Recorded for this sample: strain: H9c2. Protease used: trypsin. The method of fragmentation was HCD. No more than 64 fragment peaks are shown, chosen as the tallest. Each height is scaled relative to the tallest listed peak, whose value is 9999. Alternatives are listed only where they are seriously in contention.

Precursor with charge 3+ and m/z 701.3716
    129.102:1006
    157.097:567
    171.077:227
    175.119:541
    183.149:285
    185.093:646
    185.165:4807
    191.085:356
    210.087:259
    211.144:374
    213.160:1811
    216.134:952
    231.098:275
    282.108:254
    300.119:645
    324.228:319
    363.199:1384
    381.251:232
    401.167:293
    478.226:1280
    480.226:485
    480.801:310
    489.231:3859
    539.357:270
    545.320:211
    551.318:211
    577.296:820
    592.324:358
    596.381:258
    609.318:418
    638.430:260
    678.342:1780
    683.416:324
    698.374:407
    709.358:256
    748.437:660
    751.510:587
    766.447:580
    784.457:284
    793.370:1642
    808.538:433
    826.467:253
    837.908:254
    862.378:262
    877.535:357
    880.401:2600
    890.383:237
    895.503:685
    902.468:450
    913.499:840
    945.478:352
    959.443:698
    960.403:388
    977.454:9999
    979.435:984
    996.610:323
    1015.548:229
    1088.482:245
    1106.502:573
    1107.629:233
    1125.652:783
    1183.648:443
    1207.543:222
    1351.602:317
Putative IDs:
  VISKPLLGSTEPSDTVDSTR | very high
PTMs: none | Monoisotopic mass: 2101.0903 Da | Intensity explained: 78% | Backbone bonds with an ion: 15 of 19 | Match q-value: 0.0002 | Residues the ladder does not order: V1-I2, S3-K4, P5-L6, S18-T19
Peaks accounted for:
175.119 y1
363.199 y3
478.226 y4
577.296 y5
678.342 y6
793.370 y7
880.401 y8
977.454 y9
489.231 y9²⁺
1106.502 y10
1207.543 y11
1351.602 y13
837.908 y16²⁺
945.478 y18²⁺
213.160 b2
638.430 b6
751.510 b7
808.538 b8
996.610 b10
1125.652 b11
959.443 y9-H2O
480.226 y9-H2O²⁺
1088.482 y10-H2O
185.165 a2
157.097 internal PS-CO
183.149 internal PL-CO
185.093 internal PS
211.144 internal PL
216.134 internal SK
231.098 internal TE
282.108 internal PSD-H2O
300.119 internal PSD
324.228 internal PLL
381.251 internal PLLG
401.167 internal PSDT